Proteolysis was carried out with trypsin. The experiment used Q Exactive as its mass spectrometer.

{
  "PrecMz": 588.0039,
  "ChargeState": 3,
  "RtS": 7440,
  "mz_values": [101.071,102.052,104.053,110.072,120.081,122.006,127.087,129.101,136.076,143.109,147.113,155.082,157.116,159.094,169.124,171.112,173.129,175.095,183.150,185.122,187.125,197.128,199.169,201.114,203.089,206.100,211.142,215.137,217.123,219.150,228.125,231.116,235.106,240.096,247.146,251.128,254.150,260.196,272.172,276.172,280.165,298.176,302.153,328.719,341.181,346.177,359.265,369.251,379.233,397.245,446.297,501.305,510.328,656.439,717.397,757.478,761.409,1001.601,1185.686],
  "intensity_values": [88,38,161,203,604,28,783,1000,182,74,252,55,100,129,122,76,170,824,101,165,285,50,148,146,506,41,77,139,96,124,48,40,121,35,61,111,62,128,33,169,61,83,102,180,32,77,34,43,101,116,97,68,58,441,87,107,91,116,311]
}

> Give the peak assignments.
147.113 -> y1 +K; 260.196 -> y2 +L; 359.265 -> y3 +V; 446.297 -> y4 +S; 656.439 -> y6 +PI; 328.719 -> y6(2+); 757.478 -> y7 +T; 1001.601 -> y9 +PF; 501.305 -> y9(2+); 1185.686 -> y11 +PS; 302.153 -> b3 +AMV; 129.101 -> y1-18; 215.137 -> y4-17(2+); 280.165 -> internal PIS-18; 298.176 -> internal PIS; 346.177 -> internal PFT; 397.245 -> internal PISV; 510.328 -> internal PISVL; 104.053 -> imm(M); 120.081 -> imm(F)

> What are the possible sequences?
AMVFKPSPFTPISVLK, probability 0.99

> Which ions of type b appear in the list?
b3.

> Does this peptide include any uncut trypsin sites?
There are none.

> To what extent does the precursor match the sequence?
Taking 588.0039 as the calculated m/z, the error equals 0.0 ppm.